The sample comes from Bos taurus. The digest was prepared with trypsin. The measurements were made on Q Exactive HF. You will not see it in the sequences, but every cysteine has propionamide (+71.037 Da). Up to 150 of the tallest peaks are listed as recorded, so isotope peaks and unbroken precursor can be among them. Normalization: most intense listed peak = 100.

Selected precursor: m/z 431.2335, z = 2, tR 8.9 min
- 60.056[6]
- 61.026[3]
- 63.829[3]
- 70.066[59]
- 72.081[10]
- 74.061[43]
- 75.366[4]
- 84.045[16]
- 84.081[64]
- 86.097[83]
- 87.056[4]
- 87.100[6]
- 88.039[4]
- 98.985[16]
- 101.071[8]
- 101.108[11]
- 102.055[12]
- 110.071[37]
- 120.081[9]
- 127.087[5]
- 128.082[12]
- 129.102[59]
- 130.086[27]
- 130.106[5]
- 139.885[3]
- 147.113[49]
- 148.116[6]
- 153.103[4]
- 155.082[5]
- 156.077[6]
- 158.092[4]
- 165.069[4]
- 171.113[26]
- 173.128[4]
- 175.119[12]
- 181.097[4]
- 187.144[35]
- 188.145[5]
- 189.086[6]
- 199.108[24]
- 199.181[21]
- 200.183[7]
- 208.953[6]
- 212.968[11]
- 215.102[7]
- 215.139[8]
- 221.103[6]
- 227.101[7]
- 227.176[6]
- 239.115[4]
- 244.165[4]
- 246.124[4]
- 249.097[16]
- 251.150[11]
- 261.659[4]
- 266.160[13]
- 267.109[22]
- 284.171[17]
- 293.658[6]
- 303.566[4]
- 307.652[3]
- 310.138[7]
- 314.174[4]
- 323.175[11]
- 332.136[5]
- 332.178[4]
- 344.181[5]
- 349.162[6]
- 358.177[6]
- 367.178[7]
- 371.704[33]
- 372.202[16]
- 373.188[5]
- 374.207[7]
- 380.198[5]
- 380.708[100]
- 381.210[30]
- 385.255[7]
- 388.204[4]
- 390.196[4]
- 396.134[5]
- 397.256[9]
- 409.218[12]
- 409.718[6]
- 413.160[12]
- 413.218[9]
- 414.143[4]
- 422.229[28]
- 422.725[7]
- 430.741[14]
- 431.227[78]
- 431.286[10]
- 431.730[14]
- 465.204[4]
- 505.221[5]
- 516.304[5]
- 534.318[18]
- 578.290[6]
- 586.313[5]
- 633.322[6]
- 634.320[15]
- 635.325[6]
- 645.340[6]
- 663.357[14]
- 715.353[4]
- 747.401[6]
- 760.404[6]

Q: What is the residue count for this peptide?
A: 7 residues in total.

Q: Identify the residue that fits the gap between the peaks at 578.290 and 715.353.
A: The gap is 137.063, which matches histidine (H), residue mass 137.059.

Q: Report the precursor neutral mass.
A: Applying (m/z − 1.00728) × 2 yields 860.452 Da.

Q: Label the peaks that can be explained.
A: 380.708 y6^2+, 86.097 imm L/I, 84.081 imm K-NH3, 70.066 imm P, 129.102 y1-H2O, 147.113 y1, 74.061 a1, 110.071 imm H, 371.704 y6-H2O^2+, 381.210 y6^2+ isotope, 422.229 precursor-H2O^2+, 130.086 y1-NH3, 171.113 a2, 199.108 b2, 267.109 int(EH), 534.318 y4, 284.171 y2, 372.202 y6-H2O^2+ isotope, 249.097 int(EH-H2O), 84.045 imm E-H2O, 663.357 y5, 266.160 y2-H2O, 102.055 imm E, 251.150 int(HL), 323.175 y5-H2O^2+, 101.108 imm K, 397.256 y3, 227.101 int(PE), 310.138 b3-H2O, 422.725 precursor-NH3^2+, 87.100 imm L/I isotope, 578.290 b5, 645.340 y5-H2O, 148.116 y1 isotope, 760.404 y6, 358.177 b6^2+, 516.304 y4-H2O, 130.106 y1-H2O isotope, 181.097 b2-H2O, 332.178 y5^2+, 715.353 b6, 239.115 int(EH-CO), 465.204 b4

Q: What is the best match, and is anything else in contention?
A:
#1 TPEHLHK (99%)

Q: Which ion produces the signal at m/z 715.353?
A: Assignment for m/z 715.353: b6, i.e. the first 6 residues (TPEHLH), charge 1+.

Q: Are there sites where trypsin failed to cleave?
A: None.

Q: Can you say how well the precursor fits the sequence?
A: The calculated m/z comes out at 431.2325, for an error of +2.3 ppm.